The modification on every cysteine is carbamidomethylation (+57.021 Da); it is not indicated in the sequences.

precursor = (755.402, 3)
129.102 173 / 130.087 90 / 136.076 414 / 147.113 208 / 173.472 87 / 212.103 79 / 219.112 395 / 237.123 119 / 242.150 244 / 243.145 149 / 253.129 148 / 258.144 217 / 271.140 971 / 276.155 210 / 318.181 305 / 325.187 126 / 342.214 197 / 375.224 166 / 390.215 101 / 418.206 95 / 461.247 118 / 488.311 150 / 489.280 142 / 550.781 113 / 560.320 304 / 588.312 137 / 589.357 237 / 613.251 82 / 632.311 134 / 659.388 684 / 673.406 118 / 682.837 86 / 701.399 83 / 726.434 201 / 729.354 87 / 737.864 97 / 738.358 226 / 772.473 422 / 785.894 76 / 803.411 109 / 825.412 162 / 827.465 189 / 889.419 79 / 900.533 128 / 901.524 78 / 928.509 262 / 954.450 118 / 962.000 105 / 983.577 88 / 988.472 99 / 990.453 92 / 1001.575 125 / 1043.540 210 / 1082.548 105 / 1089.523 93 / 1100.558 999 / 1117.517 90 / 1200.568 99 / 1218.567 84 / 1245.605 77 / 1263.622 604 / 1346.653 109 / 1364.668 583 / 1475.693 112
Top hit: VK[GG]FAVLQTYGDTTHTLVEK
Posterior probability: 0.99
Other candidates: -
PTMs: a diglycine remnant of ubiquitin on K2 | Bonds covered: 16 of 18 | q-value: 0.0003 | Source protein: 4-hydroxyphenylpyruvate dioxygenase (Hpd, P49429) | Position in protein: 131-149 | Species: Mus musculus
Fragment ions: 129.102 is y(1)-H2O | 130.087 is y(1)-NH3 | 136.076 is Y immonium | 147.113 is y(1) | 219.112 is int FA | 242.150 is int LQ | 258.144 is y(2)-H2O | 276.155 is y(2) | 318.181 is int FAV | 325.187 is b(2)-NH3 | 342.214 is b(2) | 375.224 is y(3) | 390.215 is int K[GG]F | 461.247 is int K[GG]FA | 488.311 is y(4) | 489.280 is b(3) | 550.781 is y(10)(2+) | 560.320 is b(4) | 589.357 is y(5) | 632.311 is y(11)(2+) | 659.388 is b(5) | 682.837 is y(12)(2+) | 737.864 is y(13)-H2O(2+) | 738.358 is y(13)-NH3(2+) | 772.473 is b(6) | 803.411 is y(14)(2+) | 827.465 is y(7) | 900.533 is b(7) | 928.509 is y(8) | 962.000 is y(17)(2+) | 983.577 is b(8)-H2O | 1001.575 is b(8) | 1043.540 is y(9) | 1082.548 is y(10)-H2O | 1100.558 is y(10) | 1245.605 is y(11)-H2O | 1263.622 is y(11) | 1346.653 is y(12)-H2O | 1364.668 is y(12) | 1475.693 is y(13)-NH3

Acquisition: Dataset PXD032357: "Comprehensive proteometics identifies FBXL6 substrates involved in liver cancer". The analysed material came from Mus musculus. For digestion, trypsin was used. How were the spectra acquired? On Orbitrap Fusion, using HCD.